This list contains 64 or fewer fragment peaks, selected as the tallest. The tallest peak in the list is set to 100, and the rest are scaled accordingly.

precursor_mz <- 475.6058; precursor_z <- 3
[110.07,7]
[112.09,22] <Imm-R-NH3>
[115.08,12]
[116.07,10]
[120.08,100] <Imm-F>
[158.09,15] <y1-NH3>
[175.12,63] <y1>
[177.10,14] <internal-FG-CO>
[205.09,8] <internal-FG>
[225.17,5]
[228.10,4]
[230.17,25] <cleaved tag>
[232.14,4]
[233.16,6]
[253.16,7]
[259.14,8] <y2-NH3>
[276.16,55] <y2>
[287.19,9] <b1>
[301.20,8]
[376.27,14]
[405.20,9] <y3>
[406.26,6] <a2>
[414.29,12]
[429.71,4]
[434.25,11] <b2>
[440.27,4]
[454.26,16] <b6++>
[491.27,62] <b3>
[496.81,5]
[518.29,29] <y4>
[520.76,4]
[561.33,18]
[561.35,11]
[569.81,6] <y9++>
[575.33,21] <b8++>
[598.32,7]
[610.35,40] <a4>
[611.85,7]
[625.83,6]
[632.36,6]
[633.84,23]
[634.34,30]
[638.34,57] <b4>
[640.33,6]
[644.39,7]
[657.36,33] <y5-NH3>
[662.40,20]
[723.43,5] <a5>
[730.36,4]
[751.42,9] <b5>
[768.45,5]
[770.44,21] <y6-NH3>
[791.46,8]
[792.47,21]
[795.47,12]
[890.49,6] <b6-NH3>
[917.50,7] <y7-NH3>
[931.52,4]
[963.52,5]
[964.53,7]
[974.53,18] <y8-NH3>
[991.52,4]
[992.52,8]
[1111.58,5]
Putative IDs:
  [TMT6plex]-GFGFIRLETR, very high, 99%
Mods: a TMT 6/10/11-plex tag on the N-terminus | Molecular formula: C63[13C]4H106N17[15N]O16 | Intensity explained: 67% | Bond coverage: 9 of 9 | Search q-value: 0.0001 | Organism: Mus musculus | Measured neutral mass: 1423.796 Da | Order taken from the database: none

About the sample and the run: The sample originates from Mus musculus. Striatal proteins digested on S-Trap with trypsin/LysC, TMT 11-plex labelled, pooled, high-pH reversed-phase fractionated into 24 fractions; nanoLC on C18 with Orbitrap Exploris 240 plus FAIMS Pro (CV -45/-60), HCD MS/MS. Experimental condition: run type: fraction series; material: striatum; mixed conditions: vehicle + L-dopa and sitagliptin + L-dopa; fraction: fraction 01. Proteins were cut into peptides with trypsin. Recorded with HCD fragmentation (instrument: Orbitrap Exploris 240).